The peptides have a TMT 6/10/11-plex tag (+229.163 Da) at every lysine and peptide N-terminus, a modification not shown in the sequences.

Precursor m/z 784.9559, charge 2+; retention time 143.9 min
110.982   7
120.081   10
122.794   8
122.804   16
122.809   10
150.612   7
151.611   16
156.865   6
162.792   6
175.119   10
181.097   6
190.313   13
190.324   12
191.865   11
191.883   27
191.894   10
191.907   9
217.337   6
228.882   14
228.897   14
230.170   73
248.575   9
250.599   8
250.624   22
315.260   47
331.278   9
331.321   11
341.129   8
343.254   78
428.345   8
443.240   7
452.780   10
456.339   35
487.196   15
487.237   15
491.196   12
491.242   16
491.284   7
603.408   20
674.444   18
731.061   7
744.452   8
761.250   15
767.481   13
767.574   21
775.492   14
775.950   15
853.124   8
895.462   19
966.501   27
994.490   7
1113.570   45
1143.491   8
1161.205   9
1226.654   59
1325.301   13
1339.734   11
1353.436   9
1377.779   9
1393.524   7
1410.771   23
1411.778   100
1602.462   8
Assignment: IIFATFASNISR
Match confidence: 99%
Theoretical neutral mass: 1567.8925 Da
Error: +3.0 ppm
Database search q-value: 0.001
From protein: Ribonuclease J (rnj, A0AAX0K2T1)
Taxon: Lacticaseibacillus rhamnosus
Residues whose order the peaks leave open: F6-S11
Fragment annotation:
mz,ion
120.08,immonium F
175.12,y1
230.17,intact tag
315.26,a1
343.25,b1
428.35,a2
456.34,b2
603.41,b3
674.44,b4
775.49,b5
775.95,prec-18^2
895.46,y8
966.50,y9
1113.57,y10
1226.65,y11

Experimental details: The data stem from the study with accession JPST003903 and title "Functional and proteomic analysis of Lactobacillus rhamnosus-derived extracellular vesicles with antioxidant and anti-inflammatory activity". The specimen is from Lacticaseibacillus rhamnosus. Sample conditions: strain: BS-Pro-8 (KCTC 15876BP); material: bacterial vesicles (extracellular vesicles and cell-derived vesicles, pooled); method: TMT 6-plex, nano-LC C18, Orbitrap Exploris 480; tmt channels: extracellular vesicles and cell-derived vesicles. Proteins were digested with trypsin. MS/MS fragmentation: HCD.